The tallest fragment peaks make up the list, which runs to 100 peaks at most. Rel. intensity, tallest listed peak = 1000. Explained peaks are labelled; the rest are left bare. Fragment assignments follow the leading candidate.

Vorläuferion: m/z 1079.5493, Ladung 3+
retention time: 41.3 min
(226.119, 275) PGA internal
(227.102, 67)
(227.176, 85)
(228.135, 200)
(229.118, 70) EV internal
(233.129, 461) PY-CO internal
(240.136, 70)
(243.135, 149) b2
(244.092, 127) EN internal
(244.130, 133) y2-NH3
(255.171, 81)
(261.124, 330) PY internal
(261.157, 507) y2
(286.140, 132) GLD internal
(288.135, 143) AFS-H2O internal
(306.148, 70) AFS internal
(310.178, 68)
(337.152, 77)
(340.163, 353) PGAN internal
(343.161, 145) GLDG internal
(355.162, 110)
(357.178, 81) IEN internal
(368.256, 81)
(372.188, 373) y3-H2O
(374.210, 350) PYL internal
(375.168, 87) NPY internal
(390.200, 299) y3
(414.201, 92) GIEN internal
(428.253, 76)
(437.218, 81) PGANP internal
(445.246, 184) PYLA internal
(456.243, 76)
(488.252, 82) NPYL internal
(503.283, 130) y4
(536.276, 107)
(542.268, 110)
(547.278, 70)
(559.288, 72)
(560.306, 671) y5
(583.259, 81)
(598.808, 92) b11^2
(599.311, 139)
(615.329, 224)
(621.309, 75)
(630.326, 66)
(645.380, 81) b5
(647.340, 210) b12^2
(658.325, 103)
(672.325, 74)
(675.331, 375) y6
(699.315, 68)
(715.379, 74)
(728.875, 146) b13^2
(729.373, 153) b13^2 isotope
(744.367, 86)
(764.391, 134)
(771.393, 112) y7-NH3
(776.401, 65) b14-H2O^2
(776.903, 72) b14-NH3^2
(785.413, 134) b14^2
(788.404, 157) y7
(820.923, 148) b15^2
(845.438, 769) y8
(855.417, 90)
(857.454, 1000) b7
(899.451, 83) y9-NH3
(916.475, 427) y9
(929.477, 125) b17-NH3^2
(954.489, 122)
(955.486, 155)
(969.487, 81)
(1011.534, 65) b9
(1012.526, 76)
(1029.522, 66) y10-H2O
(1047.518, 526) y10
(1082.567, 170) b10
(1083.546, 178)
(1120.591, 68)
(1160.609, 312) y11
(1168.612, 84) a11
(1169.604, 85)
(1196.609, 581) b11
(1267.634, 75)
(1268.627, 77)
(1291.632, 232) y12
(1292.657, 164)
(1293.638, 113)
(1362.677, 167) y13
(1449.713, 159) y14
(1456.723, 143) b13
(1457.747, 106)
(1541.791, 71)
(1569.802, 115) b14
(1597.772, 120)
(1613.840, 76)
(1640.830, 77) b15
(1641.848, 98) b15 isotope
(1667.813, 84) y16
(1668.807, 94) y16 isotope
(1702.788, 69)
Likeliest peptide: IEVRFPDPGANPYLAFSAMLMAGLDGIENK
ID confidence: almost certain
Modified residues: none; Calculated mass: 3235.6046 Da; Mass error: +6.6 ppm; Intensity explained: 75%; Bond coverage: 23 of 29; Source protein: Glutamine synthetase (glnA, A0A0K2G9R8); Location: 356-385; Species: Nitrospira moscoviensis; Observed mass: 3235.626 Da

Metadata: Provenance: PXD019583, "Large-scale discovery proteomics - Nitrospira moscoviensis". The sample was sourced from Nitrospira moscoviensis. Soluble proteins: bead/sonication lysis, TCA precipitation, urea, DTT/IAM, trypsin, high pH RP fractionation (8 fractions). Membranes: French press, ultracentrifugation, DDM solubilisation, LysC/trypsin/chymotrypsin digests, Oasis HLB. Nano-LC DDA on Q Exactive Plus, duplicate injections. Conditions of this sample: strain: M-1; genome: NZ_CP011801.1; material: cells; medium: NOB mineral salts medium with nitrite; setting: membrane bioreactor, steady state; extract: membrane protein fraction (DDM solubilised). Cleavage enzyme: trypsin.